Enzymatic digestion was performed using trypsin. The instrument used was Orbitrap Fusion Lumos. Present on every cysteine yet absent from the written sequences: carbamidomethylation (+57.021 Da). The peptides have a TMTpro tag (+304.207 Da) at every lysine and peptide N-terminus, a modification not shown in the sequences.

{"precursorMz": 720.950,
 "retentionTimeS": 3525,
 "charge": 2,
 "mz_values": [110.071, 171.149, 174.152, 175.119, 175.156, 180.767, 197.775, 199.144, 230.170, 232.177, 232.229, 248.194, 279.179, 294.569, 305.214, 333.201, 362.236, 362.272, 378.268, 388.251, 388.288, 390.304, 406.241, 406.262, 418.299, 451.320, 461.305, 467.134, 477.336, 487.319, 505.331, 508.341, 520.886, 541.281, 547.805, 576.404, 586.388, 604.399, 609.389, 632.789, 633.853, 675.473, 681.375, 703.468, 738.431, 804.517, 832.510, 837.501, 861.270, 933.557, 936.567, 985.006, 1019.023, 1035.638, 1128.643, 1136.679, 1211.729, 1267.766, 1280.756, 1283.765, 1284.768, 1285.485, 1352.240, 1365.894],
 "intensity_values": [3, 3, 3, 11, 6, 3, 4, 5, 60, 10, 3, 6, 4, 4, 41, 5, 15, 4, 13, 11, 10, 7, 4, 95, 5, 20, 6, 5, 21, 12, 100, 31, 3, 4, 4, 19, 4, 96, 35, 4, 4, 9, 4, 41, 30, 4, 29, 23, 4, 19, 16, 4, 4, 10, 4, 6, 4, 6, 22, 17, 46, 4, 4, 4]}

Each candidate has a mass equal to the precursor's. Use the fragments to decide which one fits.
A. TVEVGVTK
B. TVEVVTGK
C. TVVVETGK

Answer: C

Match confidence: firm
Fragment annotation: b2 (505.331) | b3 (604.399) | b1 (406.262) | b4 (703.468) | cleaved tag (305.214) | y3 (609.389) | y2 (508.341) | y4 (738.431) | b5 (832.510) | y5 (837.501) | a2 (477.336) | y1 (451.320) | a3 (576.404) | b6 (933.557) | y6 (936.567) | a1 (378.268) | b2-H2O (487.319) | y7 (1035.638) | a4 (675.473) | VV internal (199.144) | b3-H2O (586.388) | a5 (804.517) | VV-CO internal (171.149)